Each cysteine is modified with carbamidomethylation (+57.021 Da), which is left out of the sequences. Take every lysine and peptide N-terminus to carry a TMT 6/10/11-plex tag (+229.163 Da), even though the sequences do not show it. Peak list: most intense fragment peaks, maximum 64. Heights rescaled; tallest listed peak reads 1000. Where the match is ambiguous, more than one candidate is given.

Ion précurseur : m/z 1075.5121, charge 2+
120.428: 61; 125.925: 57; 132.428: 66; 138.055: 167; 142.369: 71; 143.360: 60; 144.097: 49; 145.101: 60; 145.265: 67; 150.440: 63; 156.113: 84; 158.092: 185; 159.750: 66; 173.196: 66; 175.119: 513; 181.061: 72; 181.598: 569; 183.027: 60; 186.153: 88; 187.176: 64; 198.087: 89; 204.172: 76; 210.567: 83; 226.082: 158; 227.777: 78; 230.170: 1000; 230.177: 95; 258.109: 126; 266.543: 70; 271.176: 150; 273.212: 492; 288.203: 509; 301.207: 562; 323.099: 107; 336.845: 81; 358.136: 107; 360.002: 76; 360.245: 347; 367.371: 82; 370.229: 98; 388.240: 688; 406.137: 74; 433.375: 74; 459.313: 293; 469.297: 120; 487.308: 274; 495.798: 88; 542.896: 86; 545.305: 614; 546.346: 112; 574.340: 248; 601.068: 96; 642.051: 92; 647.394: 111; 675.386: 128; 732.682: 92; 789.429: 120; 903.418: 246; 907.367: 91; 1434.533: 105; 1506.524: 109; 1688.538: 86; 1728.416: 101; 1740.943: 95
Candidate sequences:
  ASVSTNQNTDENDQELR | high
Modifications: only the fixed ones | Chemical formula: C82[13C]4H141N26[15N]O37 | Theoretical neutral mass: 2149.0086 Da | Precursor mass error: +0.5 ppm | Backbone bonds with an ion: 10 of 16 | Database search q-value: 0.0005 | Protein's organism: Rattus norvegicus | Order not fixed by the main ion series: Q7-D10, E11-D13, Q14-E15
Annotation: y1-NH3 (158.092) | y1 (175.119) | cleaved tag (230.170) | QE internal (258.109) | y2-NH3 (271.176) | a1 (273.212) | y2 (288.203) | b1 (301.207) | NDQ internal (358.136) | a2 (360.245) | b2-H2O (370.229) | b2 (388.240) | a3 (459.313) | b3-H2O (469.297) | b3 (487.308) | y4 (545.305) | a4 (546.346) | b4 (574.340) | a5 (647.394) | b5 (675.386) | b6 (789.429) | y7 (903.418)

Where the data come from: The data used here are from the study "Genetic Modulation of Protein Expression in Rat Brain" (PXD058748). In terms of species, the sample is from Rattus norvegicus. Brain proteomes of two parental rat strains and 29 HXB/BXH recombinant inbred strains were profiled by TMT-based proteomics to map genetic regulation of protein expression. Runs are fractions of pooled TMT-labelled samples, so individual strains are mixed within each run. Experimental condition: material: whole brain. Proteins were digested with trypsin. Run on Orbitrap Fusion, fragmented with HCD.